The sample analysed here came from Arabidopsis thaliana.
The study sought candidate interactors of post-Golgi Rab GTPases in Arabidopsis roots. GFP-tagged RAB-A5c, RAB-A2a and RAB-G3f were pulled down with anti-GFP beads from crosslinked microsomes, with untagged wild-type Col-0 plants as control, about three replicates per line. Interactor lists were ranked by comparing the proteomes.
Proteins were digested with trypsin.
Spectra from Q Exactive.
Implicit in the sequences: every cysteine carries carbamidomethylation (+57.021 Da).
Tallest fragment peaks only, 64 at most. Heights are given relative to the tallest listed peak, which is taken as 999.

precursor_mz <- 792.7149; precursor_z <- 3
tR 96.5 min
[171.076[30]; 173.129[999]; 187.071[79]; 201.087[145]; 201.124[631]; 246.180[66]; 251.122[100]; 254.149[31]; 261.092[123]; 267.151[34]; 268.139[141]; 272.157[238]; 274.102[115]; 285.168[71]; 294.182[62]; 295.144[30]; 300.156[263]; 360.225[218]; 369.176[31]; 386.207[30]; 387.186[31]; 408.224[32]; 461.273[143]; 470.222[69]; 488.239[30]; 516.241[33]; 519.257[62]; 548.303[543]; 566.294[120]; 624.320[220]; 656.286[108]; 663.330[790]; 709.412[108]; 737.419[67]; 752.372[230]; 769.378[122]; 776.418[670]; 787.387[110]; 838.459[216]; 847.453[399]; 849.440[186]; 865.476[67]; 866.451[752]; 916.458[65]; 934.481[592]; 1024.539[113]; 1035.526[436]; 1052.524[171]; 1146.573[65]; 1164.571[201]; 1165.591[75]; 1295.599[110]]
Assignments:
246.180,y2 +VK
360.225,y3 +N
461.273,y4 +T
548.303,y5 +S
663.330,y6 +D
776.418,y7 +L
847.453,y8 +A
934.481,y9 +S
1035.526,y10 +T
1164.571,y11 +E
1295.599,y12 +M
201.124,b2 +SL
272.157,b3 +A
488.239,b5 +ES
787.387,b8 +EGL
1146.573,y11-H2O
254.149,b3-H2O
470.222,b5-H2O
656.286,b7-H2O
769.378,b8-H2O
916.458,b9-H2O
173.129,a2
187.071,int(EG)
201.087,int(AE)
261.092,int(ME)
267.151,int(FF-CO)
274.102,int(SEG)
295.144,int(FF)
300.156,int(EGL)
387.186,int(SEGL)
Candidate: SLAESEGLFFMETSALDSTNVK (prob. 99%)
Modified residues: none
Calculated mass: 2375.1203 Da
Precursor error: +1.1 ppm
Intensity explained: 72%
Bond coverage: 15 of 21
Neutral mass: 2375.123 Da